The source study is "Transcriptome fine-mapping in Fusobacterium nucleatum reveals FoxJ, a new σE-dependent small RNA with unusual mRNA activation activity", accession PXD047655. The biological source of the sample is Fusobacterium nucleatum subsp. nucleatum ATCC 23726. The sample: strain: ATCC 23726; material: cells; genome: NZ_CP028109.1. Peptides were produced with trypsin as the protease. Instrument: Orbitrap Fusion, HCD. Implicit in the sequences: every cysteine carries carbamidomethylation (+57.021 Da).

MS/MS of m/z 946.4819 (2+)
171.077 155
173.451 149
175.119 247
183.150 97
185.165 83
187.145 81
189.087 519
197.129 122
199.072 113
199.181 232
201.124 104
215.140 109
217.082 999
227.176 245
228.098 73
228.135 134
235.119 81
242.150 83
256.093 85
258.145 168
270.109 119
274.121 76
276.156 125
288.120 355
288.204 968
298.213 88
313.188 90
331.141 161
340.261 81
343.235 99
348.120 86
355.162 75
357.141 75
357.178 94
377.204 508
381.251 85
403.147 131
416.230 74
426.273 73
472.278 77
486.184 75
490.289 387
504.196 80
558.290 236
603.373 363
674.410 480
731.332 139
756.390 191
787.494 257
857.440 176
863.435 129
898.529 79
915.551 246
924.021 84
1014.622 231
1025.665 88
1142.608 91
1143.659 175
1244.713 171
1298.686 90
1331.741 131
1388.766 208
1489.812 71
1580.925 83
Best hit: SEADTGSTEVQIALLTEK
Match probability: 0.99
Also possible: none
PTMs: none; Elemental formula: C79H134N20O33; Calculated monoisotopic mass: 1890.9422 Da; Error: +3.7 ppm; Cleavages seen: 15 of 17; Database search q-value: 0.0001; From protein: Small ribosomal subunit protein uS15 (rpsO, Q8RHN4); Neutral mass: 1890.949 Da
Assignments:
LT-CO internal 187.145
a2+ 189.087
LT-H2O internal 197.129
b2-H2O+ 199.072
LL-CO internal 199.181
LT internal 215.140
b2+ 217.082
LL internal 227.176
VQ internal 228.135
QI internal 242.150
y2-H2O+ 258.145
b3-H2O+ 270.109
y2+ 276.156
b3+ 288.120
IAL internal 298.213
QIA internal 313.188
EVQ internal 357.178
y3+ 377.204
b4+ 403.147
QIAL internal 426.273
y4-H2O+ 472.278
b5-H2O+ 486.184
y4+ 490.289
b5+ 504.196
y5+ 603.373
y6+ 674.410
y7+ 787.494
y8-NH3+ 898.529
y8+ 915.551
y9+ 1014.622
y10+ 1143.659
y11+ 1244.713
y12+ 1331.741
y13+ 1388.766
y14+ 1489.812